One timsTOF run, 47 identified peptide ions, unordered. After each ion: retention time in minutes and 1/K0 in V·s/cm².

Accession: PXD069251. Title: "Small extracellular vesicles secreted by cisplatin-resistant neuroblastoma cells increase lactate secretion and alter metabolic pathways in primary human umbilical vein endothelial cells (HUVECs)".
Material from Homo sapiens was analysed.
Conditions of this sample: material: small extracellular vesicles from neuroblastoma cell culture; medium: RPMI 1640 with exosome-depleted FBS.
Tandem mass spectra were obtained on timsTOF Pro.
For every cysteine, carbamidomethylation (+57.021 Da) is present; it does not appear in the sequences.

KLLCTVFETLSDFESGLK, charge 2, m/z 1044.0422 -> 1/K0 1.195, RT 55.6 min
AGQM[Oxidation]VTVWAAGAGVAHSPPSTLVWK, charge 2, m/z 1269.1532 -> 1/K0 1.397, RT 39.9 min
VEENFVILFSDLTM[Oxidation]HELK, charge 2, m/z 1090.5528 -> 1/K0 1.283, RT 56.7 min
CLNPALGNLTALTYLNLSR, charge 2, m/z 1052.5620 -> 1/K0 1.200, RT 53.9 min
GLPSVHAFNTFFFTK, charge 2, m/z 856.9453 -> 1/K0 1.126, RT 45.2 min
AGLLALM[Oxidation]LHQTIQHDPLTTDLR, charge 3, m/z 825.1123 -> 1/K0 0.983, RT 40.7 min
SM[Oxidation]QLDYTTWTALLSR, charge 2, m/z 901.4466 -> 1/K0 1.086, RT 49.1 min
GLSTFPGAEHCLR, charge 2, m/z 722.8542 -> 1/K0 1.012, RT 22.3 min
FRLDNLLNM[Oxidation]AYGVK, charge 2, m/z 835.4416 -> 1/K0 1.088, RT 41.5 min
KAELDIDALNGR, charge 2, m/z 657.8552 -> 1/K0 0.952, RT 25.1 min
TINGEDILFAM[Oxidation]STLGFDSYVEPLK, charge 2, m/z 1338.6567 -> 1/K0 1.314, RT 56.2 min
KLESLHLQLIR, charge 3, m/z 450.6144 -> 1/K0 0.820, RT 27.8 min
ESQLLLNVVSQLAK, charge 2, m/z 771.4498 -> 1/K0 1.060, RT 52.1 min
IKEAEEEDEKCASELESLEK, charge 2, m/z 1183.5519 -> 1/K0 1.229, RT 23.4 min
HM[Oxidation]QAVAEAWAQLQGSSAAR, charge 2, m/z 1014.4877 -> 1/K0 1.139, RT 29.2 min
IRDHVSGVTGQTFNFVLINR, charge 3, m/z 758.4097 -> 1/K0 0.908, RT 36.0 min
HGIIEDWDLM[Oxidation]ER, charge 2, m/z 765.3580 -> 1/K0 1.012, RT 32.0 min
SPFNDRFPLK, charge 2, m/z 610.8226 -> 1/K0 0.904, RT 26.3 min
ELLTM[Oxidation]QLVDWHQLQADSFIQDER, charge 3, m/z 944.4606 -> 1/K0 0.990, RT 49.2 min
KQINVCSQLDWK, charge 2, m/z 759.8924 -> 1/K0 1.014, RT 25.0 min
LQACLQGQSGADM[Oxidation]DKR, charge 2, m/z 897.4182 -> 1/K0 1.109, RT 12.2 min
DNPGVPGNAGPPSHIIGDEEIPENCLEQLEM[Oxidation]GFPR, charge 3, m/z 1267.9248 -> 1/K0 1.109, RT 49.0 min
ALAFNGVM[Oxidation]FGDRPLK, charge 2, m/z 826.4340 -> 1/K0 1.114, RT 34.0 min
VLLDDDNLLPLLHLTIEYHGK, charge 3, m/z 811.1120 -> 1/K0 0.961, RT 53.8 min
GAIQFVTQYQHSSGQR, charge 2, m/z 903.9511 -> 1/K0 1.162, RT 24.3 min
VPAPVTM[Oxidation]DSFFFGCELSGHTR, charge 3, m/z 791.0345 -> 1/K0 1.018, RT 41.2 min
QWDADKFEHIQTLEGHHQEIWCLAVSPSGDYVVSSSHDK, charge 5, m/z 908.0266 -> 1/K0 1.108, RT 38.5 min
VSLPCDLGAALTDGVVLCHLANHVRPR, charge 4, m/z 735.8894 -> 1/K0 0.969, RT 46.2 min
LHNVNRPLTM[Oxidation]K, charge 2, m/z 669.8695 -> 1/K0 0.966, RT 9.3 min
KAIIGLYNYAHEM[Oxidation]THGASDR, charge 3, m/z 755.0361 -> 1/K0 0.973, RT 19.7 min
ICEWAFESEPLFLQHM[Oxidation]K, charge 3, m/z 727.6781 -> 1/K0 0.983, RT 43.1 min
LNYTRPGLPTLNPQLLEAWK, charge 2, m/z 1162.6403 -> 1/K0 1.248, RT 47.7 min
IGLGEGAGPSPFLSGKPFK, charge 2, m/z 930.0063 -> 1/K0 1.135, RT 37.4 min
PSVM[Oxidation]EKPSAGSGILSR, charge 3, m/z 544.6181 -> 1/K0 0.794, RT 17.5 min
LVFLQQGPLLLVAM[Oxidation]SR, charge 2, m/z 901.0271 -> 1/K0 1.133, RT 53.3 min
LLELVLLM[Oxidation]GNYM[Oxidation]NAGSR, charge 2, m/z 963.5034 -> 1/K0 1.143, RT 47.2 min
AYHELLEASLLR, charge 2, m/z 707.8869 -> 1/K0 1.001, RT 33.5 min
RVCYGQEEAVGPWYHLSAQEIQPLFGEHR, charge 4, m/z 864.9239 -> 1/K0 1.040, RT 42.0 min
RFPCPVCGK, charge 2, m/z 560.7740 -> 1/K0 0.861, RT 14.0 min
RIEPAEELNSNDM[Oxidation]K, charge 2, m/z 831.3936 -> 1/K0 1.037, RT 14.4 min
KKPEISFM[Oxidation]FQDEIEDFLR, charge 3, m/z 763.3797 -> 1/K0 0.884, RT 48.8 min
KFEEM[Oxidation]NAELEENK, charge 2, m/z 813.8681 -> 1/K0 1.017, RT 13.4 min
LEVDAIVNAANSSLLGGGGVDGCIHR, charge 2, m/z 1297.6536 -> 1/K0 1.392, RT 46.2 min
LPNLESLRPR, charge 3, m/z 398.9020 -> 1/K0 0.740, RT 28.0 min
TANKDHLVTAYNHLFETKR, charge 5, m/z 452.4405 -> 1/K0 0.773, RT 21.1 min
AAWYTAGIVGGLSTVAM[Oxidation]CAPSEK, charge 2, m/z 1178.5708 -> 1/K0 1.395, RT 46.7 min
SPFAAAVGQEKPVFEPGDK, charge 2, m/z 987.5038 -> 1/K0 1.228, RT 30.1 min